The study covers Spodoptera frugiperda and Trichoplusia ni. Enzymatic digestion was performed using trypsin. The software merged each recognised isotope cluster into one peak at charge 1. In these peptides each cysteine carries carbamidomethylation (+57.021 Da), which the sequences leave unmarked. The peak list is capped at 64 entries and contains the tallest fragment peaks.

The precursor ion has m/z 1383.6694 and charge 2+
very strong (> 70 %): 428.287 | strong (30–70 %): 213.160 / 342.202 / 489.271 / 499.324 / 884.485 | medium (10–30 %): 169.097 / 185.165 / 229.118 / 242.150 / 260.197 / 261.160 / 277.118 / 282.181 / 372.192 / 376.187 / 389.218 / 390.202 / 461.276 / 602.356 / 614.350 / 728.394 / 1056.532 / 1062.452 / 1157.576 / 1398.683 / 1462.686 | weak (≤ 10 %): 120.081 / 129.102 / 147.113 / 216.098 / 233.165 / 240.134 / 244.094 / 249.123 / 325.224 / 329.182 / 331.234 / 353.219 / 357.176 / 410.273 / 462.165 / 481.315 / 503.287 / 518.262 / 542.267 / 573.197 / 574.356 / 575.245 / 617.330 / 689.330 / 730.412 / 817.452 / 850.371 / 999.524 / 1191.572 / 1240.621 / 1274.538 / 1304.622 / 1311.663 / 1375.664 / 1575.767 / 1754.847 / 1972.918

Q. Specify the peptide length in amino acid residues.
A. 26 residues.

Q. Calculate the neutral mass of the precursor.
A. Computed: 2765.324 Da. Method: (m/z − 1.00728) × 2.

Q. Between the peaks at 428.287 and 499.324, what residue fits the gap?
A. The gap amounts to 71.037; the matching residue is alanine (A) at residue mass 71.037.

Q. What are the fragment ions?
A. 120.081 -> imm(F); 129.102 -> y1-H2O; 147.113 -> y1; 169.097 -> internal-AP; 185.165 -> a2; 213.160 -> b2; 216.098 -> internal-QS; 229.118 -> internal-VE; 233.165 -> internal-FL-CO; 240.134 -> internal-APA; 242.150 -> internal-LQ; 244.094 -> internal-NE; 249.123 -> internal-EF-CO; 260.197 -> y2; 261.160 -> internal-FL; 277.118 -> internal-EF; 282.181 -> internal-PAL; 329.182 -> internal-LQS; 331.234 -> y3; 342.202 -> b3; 353.219 -> internal-APAL; 357.176 -> internal-NEI; 372.192 -> internal-EFL-H2O; 376.187 -> internal-VEF; 389.218 -> internal-FLQ; 390.202 -> internal-EFL; 428.287 -> y4; 461.276 -> a4; 462.165 -> internal-SMNE; 489.271 -> b4; 499.324 -> y5; 518.262 -> internal-EFLQ; 574.356 -> a5; 602.356 -> b5; 614.350 -> y6; 728.394 -> y7; 730.412 -> b6; 817.452 -> b7; 884.485 -> y9; 1056.532 -> y11; 1157.576 -> y12; 1191.572 -> b10; 1240.621 -> y13-CH4SO; 1304.622 -> y13; 1311.663 -> y14-CH4SO; 1375.664 -> y14; 1398.683 -> y15-CH4SO; 1462.686 -> y15; 1575.767 -> y16; 1754.847 -> y18-CH4SO; 1972.918 -> y20-CH4SO

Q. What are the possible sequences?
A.
  IVEFLQSMNEISAM(ox)TGDGVNDAPALK, probability 0.99

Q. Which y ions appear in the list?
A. y1, y2, y3, y4, y5, y6, y7, y9, y11, y12, y13, y14, y15 and y16.

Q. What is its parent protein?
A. Calcium-transporting ATPase (LOC118266866, A0A9R0D0Q2, Spodoptera frugiperda), residues 687 to 712; it is shared, with other genes numbering 2.

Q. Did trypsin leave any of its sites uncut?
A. It has none.